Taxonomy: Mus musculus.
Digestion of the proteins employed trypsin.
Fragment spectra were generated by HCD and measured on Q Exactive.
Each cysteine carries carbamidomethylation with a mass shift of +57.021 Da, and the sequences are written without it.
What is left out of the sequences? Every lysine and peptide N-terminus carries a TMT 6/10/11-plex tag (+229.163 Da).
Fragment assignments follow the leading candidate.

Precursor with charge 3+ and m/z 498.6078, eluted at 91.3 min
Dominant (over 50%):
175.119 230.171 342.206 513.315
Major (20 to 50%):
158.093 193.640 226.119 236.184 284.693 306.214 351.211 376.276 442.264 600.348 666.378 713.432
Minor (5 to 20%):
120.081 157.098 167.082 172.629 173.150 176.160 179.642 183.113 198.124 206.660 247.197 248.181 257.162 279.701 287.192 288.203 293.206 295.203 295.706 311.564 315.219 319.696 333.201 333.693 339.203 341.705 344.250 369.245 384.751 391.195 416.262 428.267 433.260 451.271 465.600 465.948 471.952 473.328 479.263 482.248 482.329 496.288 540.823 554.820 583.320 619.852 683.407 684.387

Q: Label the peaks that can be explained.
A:
175.119: y1
288.203: y2
416.262: y3
513.315: y4
257.162: y4++
600.348: y5
713.432: y6
193.640: b1++
391.195: b4++
158.093: y1-NH3
496.288: y4-NH3
583.320: y5-NH3
482.329: b2-NH3
284.693: b3-H3PO4++
683.407: b4-H3PO4
342.206: b4-H3PO4++
442.264: b6-H3PO4++
482.248: b6-H2O++
554.820: b8-H3PO4++
465.948: prec-H3PO4+++
198.124: int. PQ-CO
226.119: int. PQ
339.203: int. PQL
230.171: tag ion

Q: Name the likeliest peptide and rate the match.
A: RLS[Phospho]DISPQLR - 0.99

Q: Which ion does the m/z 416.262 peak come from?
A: m/z 416.262 represents y3, namely the last 3 residues (QLR), charge 1+.